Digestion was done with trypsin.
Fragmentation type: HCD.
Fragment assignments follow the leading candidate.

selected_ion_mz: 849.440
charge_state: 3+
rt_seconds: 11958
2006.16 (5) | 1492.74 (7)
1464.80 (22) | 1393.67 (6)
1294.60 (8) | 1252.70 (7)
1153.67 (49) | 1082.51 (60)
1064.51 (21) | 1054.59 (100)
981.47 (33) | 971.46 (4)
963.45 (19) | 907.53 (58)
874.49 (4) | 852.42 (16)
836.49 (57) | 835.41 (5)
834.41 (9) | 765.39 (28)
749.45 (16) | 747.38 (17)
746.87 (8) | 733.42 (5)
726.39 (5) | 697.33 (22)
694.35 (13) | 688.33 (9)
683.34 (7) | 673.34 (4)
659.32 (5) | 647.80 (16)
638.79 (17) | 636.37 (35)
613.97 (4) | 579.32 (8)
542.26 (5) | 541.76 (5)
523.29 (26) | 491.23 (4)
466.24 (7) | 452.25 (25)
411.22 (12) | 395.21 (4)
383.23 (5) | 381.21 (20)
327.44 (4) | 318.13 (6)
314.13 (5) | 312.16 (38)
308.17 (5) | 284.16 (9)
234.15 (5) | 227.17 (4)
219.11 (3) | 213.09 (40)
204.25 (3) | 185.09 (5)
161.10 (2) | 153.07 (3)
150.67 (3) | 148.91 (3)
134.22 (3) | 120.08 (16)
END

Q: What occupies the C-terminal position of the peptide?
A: K = lysine.

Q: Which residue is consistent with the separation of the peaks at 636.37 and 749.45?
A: Gap 113.08: leucine or isoleucine (L/I), residue mass 113.08.

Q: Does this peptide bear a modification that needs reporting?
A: Reportable modification: yes; deamidation on Q10.

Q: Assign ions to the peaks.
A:
234.15	y2 +SK
381.21	y3 +F
452.25	y4 +A
523.29	y5 +A
636.37	y6 +L
749.45	y7 +I
836.49	y8 +S
907.53	y9 +A
1054.59	y10 +F
1153.67	y11 +V
1464.80	y14 +PDV
308.17	b3 +GIH
395.21	b4 +S
466.24	b5 +A
579.32	b6 +I
694.35	b7 +D
765.39	b8 +A
852.42	b9 +S
981.47	b10 +Q[+0.9840]
491.23	b10++
1082.51	b11 +T
541.76	b11++
1294.60	b13 +PD
647.80	b13++
1393.67	b14 +V
697.33	b14++
1492.74	b15 +V
746.87	b15++
747.38	b8-H2O
834.41	b9-H2O
963.45	b10-H2O
1064.51	b11-H2O
638.79	b13-H2O++
688.33	b14-H2O++
185.09	int(PD-CO)
213.09	int(PD)
219.11	int(FA)
227.17	int(IL)
312.16	int(PDV)
314.13	int(TPD)
318.13	int(SQ[+0.9840]T)
120.08	imm(F)

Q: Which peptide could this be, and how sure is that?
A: GIHSAIDASQ[+0.9840]TPDVVFASILAAFSK, probability 0.99

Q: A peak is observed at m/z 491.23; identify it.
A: The peak at m/z 491.23 comes from b10++, that is, the first 10 residues (GIHSAIDASQ), charge 2+.

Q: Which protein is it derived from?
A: Adenylate kinase 2, mitochondrial (AK2, P54819), residues 205 to 229.

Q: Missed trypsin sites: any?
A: Zero.

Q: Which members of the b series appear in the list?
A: b3, b4, b5, b6, b7, b8, b9, b10, b11, b13, b14 and b15.